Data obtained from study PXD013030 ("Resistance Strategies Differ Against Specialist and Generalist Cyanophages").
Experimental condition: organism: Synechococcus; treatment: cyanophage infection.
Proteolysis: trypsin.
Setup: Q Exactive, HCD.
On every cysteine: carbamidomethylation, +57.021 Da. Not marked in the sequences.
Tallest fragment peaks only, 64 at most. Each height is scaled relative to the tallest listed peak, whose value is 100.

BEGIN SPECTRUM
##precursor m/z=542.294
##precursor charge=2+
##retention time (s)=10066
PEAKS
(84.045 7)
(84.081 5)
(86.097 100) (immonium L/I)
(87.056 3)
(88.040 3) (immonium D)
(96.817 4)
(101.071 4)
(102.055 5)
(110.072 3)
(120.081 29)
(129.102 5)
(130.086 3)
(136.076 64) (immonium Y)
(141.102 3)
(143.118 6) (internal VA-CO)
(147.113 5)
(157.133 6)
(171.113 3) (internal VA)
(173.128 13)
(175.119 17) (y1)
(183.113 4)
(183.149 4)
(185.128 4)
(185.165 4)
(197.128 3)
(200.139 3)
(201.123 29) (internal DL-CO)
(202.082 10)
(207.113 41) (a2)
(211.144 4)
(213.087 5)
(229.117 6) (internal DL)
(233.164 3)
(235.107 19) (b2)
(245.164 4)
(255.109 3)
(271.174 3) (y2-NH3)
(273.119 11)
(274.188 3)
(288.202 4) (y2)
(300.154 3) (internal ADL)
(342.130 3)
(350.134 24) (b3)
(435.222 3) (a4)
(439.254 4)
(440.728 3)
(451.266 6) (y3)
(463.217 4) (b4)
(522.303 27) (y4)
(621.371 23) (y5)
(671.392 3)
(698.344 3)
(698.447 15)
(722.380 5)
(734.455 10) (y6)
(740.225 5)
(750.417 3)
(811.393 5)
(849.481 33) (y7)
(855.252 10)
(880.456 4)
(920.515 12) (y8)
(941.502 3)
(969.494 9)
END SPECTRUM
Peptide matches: {"YADLVAYLR": "confident"}
PTMs: none
Theoretical neutral mass: 1082.5760 Da
Intensity explained: 65%
Cleavages seen: 8 of 8